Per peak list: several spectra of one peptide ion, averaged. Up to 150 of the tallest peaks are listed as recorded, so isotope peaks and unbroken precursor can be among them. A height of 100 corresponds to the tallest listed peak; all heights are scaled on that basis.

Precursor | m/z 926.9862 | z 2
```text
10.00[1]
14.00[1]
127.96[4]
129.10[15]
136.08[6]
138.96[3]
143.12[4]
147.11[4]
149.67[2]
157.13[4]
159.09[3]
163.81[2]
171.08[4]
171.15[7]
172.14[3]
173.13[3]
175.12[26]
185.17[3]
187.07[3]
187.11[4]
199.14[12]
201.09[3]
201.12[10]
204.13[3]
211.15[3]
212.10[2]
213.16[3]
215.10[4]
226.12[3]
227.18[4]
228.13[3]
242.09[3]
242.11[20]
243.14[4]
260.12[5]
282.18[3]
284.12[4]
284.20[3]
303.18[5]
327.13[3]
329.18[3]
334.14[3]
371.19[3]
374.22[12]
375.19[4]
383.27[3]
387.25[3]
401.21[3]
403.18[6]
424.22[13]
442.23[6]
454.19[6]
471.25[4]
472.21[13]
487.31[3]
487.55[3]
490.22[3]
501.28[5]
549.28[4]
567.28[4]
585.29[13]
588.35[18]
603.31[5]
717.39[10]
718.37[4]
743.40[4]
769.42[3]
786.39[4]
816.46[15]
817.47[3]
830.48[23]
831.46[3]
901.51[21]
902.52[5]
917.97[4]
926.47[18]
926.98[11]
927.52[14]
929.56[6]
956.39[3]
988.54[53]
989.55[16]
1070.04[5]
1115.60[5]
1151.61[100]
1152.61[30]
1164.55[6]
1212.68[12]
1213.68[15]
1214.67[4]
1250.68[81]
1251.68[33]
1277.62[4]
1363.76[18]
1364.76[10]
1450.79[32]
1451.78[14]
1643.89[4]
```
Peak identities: 175.12 [y1 +R], 303.18 [y2 +Q], 374.22 [y3 +A], 487.31 [y4 +L], 588.35 [y5 +T], 717.39 [y6 +E], 830.48 [y7 +L], 901.51 [y8 +A], 988.54 [y9 +S], 1151.61 [y10 +Y], 1250.68 [y11 +V], 1363.76 [y12 +I], 1450.79 [y13 +S], 260.12 [b3 +STA], 403.18 [b4 +E[+14.0157]], 490.22 [b5 +S], 603.31 [b6 +I], 171.08 [b2-H2O], 242.11 [b3-H2O], 472.21 [b5-H2O], 585.29 [b6-H2O], 375.19 [a4], 926.98 [p^2], 173.13 [SI-CO internal], 185.17 [IV-CO internal], 187.11 [AE[+14.0157]-CO internal], 201.12 [SI internal], 213.16 [IV internal], 215.10 [AE[+14.0157] internal], 243.14 [LE internal], 401.21 [SALE internal], 136.08 [Y immonium], 902.52 [y8 13C], 989.55 [y9 13C], 1152.61 [y10 13C], 1251.68 [y11 13C], 1364.76 [y12 13C], 1451.78 [y13 13C]
Interpretation: STAE[+14.0157]SIVYSALETLAQR
Conf.: high
Other contenders: none found
Modified residues: methylation on E4
Molecular formula: C80H133N21O29
Calculated monoisotopic mass: 1851.9578 Da
Explained intensity: 68%
Backbone bonds with an ion: 14 of 16
Source protein: Small ribosomal subunit protein uS7 (rpsG, P02359)
Taxon: Escherichia coli

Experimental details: The origin of the sample is Escherichia coli. Fragment ions were generated by HCD.